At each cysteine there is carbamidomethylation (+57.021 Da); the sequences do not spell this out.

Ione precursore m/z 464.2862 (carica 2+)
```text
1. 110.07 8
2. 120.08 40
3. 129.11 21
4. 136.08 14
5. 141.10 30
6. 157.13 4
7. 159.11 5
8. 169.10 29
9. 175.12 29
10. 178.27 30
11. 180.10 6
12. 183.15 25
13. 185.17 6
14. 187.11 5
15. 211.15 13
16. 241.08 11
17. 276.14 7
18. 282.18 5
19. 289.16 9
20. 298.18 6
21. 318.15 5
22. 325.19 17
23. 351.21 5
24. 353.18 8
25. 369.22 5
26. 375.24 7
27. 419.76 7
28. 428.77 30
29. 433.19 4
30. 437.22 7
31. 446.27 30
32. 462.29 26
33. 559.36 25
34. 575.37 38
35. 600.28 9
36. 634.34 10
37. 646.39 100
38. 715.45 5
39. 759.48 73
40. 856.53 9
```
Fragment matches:
175.12 → y1 +R
375.24 → y3 +IS
446.27 → y4 +A
559.36 → y5 +L
646.39 → y6 +S
759.48 → y7 +L
856.53 → y8 +P
428.77 → y8++
169.10 → b2 +AP
282.18 → b3 +L
369.22 → b4 +S
419.76 → y8-H2O++
351.21 → b4-H2O
141.10 → a2
183.15 → int. PL-CO
211.15 → int. PL
298.18 → int. PLS
Possible sequences:
1. APLSLAISR: 99%
Modifications: none | Molecular formula: C41H74N12O12 | Calculated mass: 926.5549 Da | Cleavages seen: 7 of 8 | Protein match: Glycosyl hydrolase protein (RHE_PB00030, Q2K1V7) | Protein's organism: Rhizobium etli | Order not fixed by the main ion series: I7-S8

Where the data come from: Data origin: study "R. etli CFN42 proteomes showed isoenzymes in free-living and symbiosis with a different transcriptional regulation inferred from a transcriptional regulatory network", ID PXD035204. The material is from Rhizobium etli CFN 42. Proteins were digested with trypsin. Mass spectrometer LTQ, fragmentation HCD.